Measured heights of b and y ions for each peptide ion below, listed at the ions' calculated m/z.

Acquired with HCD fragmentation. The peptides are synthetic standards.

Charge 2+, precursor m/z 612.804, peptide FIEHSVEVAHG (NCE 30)
mz=213.0982 int=999 y2
mz=698.3468 int=716 y7
mz=1012.5098 int=676 b9
mz=418.2065 int=671 y8^2
mz=482.7278 int=570 y9^2
mz=261.1598 int=541 b2
mz=964.4483 int=507 y9
mz=835.4057 int=454 y8
mz=284.1353 int=313 y3
mz=941.4727 int=294 b8
mz=575.2880 int=283 b10^2
mz=842.4043 int=260 b7
mz=614.2933 int=232 b5
mz=539.2698 int=221 y10^2
mz=611.3148 int=216 y6
mz=512.2463 int=214 y5
mz=527.2612 int=209 b4
mz=713.3617 int=152 b6
mz=383.2037 int=111 y4
mz=390.2024 int=99 b3

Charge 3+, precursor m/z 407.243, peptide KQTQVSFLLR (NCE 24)
mz=635.3875 int=999 y5
mz=548.3555 int=988 y4
mz=288.2030 int=683 y2
mz=401.2871 int=653 y3
mz=486.2671 int=592 b4
mz=175.1190 int=269 y1
mz=585.3355 int=266 b5
mz=336.6874 int=134 b6^2
mz=672.3675 int=115 b6
mz=734.4559 int=115 y6
mz=243.6372 int=56 b4^2
mz=358.2085 int=48 b3

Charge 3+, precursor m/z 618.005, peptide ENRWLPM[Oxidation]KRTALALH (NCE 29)
mz=156.0768 int=999 y1
mz=848.9694 int=623 b14^2
mz=792.4274 int=235 b13^2
mz=269.1608 int=83 y2
mz=699.3573 int=39 b5
mz=756.9088 int=39 b12^2
mz=400.1939 int=24 b3
mz=577.3292 int=21 y10^2
mz=340.1979 int=17 y3
mz=700.3668 int=17 b11^2
mz=633.8712 int=13 y11^2
mz=726.9108 int=13 y12^2
mz=625.3668 int=9 y6
mz=586.2732 int=9 b4
mz=455.2851 int=7 y8^2

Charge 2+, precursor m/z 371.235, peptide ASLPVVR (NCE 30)
mz=470.3085 int=999 y4
mz=235.6579 int=351 y4^2
mz=583.3926 int=117 y5
mz=373.2558 int=100 y3
mz=175.1190 int=86 y1
mz=670.4246 int=67 y6
mz=274.1874 int=61 y2
mz=159.0764 int=49 b2
mz=292.2000 int=16 y5^2